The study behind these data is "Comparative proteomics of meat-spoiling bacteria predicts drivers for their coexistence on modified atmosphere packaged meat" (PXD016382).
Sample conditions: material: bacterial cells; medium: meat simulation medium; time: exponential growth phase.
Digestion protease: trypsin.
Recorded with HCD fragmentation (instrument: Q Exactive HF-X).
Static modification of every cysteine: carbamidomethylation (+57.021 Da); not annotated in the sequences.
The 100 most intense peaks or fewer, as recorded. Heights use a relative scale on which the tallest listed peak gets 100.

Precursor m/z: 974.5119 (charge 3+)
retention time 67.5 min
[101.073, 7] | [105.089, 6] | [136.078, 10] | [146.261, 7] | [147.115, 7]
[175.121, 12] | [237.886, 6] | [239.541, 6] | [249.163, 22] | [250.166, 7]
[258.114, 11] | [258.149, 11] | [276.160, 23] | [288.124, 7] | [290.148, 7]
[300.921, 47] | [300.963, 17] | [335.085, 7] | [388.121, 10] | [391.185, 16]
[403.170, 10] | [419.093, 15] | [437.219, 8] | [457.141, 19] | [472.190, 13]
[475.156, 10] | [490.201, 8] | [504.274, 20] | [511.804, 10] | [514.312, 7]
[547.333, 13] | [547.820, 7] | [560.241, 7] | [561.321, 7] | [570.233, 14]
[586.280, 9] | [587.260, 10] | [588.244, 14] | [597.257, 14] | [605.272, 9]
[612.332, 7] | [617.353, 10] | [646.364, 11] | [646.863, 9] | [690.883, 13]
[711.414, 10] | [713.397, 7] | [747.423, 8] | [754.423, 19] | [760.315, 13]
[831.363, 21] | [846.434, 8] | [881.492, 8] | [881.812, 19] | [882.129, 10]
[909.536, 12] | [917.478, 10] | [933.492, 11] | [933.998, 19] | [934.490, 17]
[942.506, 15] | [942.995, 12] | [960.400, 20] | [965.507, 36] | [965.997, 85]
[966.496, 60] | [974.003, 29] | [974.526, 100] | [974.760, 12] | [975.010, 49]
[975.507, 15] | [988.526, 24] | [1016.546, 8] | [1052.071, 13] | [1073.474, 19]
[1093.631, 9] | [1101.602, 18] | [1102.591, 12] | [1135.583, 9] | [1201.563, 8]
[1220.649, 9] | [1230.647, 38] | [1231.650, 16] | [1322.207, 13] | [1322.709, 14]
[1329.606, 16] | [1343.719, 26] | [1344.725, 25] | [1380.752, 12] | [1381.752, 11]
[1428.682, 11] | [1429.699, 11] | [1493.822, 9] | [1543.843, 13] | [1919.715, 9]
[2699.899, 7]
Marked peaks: 831.36 (y6), 960.40 (y7), 1073.47 (y8), 1329.61 (y10), 597.26 (y4), 472.19 (y7-NH3^2+), 547.33 (b11^2+), 760.32 (y5), 690.88 (b14^2+), 175.12 (y1), 909.54 (b9), 1380.75 (b14), 646.36 (b13-H2O^2+), 1428.68 (y11), 1381.75 (b14 isotope), 136.08 (imm Y), 511.80 (b10^2+), 1493.82 (b15), 646.86 (b13-H2O^2+ isotope), 1093.63 (b11), 747.42 (b15^2+), 1201.56 (y9), 437.22 (y3), 290.15 (y2), 101.07 (imm Q)
Peptide call: ERPLTAAGILASEALVQQLEAYCFDR 90%
Modifications: only the fixed ones
Molecular formula: C128H205N35O41S
Monoisotopic mass: 2920.4753 Da
Precursor mass error: +13.2 ppm
Bonds covered: 15 of 25
Observed mass: 2920.514 Da